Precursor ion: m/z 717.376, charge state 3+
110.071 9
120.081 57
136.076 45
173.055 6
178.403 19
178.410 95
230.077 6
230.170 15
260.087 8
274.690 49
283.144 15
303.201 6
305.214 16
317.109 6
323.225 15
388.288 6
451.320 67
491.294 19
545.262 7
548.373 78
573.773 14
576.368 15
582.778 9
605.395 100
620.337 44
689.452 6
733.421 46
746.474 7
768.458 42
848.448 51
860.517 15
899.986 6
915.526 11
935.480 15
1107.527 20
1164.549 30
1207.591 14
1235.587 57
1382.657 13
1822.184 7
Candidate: (tmtpro)-WELN(deam)SGDGAFYGPK(tmtpro) [almost certain]
Monoisotopic mass: 2149.0977 Da | Explained intensity: 76% | Backbone bonds with an ion: 12 of 13 | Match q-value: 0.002 | From protein: Threonine--tRNA ligase 1, cytoplasmic (TARS1, P26639) | Residues: 530-543 | Neutral mass: 2149.106 Da
Peak annotations:
110.071 9 ?
120.081 57 imm F
136.076 45 imm Y
173.055 6 int GD
178.403 19 ?
178.410 95 ?
230.077 6 int GDG
230.170 15 ?
260.087 8 int N(deam)SG
274.690 49 y2²⁺
283.144 15 ?
303.201 6 y3²⁺
305.214 16 tag ion
317.109 6 int SGDG
323.225 15 ?
388.288 6 ?
451.320 67 y1
491.294 19 b1
545.262 7 ?
548.373 78 y2
573.773 14 ?
576.368 15 ?
582.778 9 ?
605.395 100 y3
620.337 44 b2
689.452 6 ?
733.421 46 b3
746.474 7 ?
768.458 42 y4
848.448 51 b4
860.517 15 ?
899.986 6 ?
915.526 11 y5
935.480 15 b5
1107.527 20 b7
1164.549 30 b8
1207.591 14 a9
1235.587 57 b9
1382.657 13 b10
1822.184 7 ?

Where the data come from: Species: Homo sapiens. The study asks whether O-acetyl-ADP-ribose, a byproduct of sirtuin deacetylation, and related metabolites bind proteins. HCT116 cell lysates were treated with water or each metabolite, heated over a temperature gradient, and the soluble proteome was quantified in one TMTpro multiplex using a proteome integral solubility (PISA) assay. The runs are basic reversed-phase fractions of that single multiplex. Sample details: strain: HCT116; material: cell lysate; extract: soluble fraction after 48-58 °C heat gradient; multiplexed treatments: water control, O-acetyl-ADP-ribose, ADP-ribose, nicotinamide, NAD, AMP (1 mM each). The digesting enzyme was trypsin. Fragmentation was carried out by HCD, with Orbitrap Fusion Lumos as the instrument.